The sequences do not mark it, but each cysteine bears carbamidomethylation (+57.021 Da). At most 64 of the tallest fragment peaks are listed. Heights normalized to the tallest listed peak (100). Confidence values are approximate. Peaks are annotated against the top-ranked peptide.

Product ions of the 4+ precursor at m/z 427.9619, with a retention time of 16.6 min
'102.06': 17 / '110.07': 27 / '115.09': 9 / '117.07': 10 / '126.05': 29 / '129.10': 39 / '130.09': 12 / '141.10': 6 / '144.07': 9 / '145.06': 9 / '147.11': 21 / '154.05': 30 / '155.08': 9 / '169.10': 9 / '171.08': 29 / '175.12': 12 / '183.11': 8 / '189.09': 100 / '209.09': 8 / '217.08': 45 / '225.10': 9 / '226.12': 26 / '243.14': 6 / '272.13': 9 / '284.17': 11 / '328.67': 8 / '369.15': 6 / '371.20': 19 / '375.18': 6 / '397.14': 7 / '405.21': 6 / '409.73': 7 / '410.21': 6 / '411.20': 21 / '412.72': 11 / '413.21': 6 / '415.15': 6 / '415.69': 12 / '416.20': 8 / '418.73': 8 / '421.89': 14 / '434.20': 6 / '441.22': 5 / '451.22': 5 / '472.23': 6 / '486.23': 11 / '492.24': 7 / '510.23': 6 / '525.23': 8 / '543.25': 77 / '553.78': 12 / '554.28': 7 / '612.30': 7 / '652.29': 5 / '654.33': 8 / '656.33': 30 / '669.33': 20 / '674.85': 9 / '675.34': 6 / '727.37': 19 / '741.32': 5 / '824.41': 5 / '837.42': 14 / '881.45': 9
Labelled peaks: 102.06 -> Imm-E, 110.07 -> Imm-H, 117.07 -> GS-CO internal, 129.10 -> y1-H2O, 130.09 -> y1-NH3, 141.10 -> PA-CO internal, 145.06 -> GS internal, 147.11 -> y1, 155.08 -> GP internal, 169.10 -> PA internal, 189.09 -> a2, 217.08 -> b2, 225.10 -> SH internal, 226.12 -> PQ internal, 243.14 -> NK internal, 272.13 -> y5 2+, 284.17 -> y2, 328.67 -> y6 2+, 371.20 -> y3, 397.14 -> GDSH internal, 412.72 -> y8 2+, 434.20 -> b9-H2O 2+, 441.22 -> y9 2+, 486.23 -> y4, 543.25 -> y5, 553.78 -> y11 2+, 612.30 -> b13 2+, 656.33 -> y6, 674.85 -> y13 2+, 727.37 -> y7, 881.45 -> y9
Sequence: SEGSNKPQGPALGDSHK (0.99)
Intensity explained: 63% | Bonds covered: 12 of 16 | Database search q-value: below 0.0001 | Protein: BAT2 N-terminal domain-containing protein (AXG93_1487s1160, A0A176WN51) | Protein positions: 1935-1951 | Protein's organism: Marchantia polymorpha | Observed mass: 1707.818 Da | Order taken from the database: S1-E2, G3-S4, N5-K6, P7-Q8

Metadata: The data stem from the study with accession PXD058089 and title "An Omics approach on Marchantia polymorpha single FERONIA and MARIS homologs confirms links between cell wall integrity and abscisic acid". Sample organism: Marchantia polymorpha. Experimental condition: run type: fraction series; material: thallus with rhizoids; pooled conditions: Tak-1, Tak-2, Mpfer-1, Mpmri-1; extract: strong cation exchange fractionation; fraction: SCX fraction 8. The protein sample was treated with trypsin for digestion. Fragmentation: HCD; instrument: Q Exactive Plus.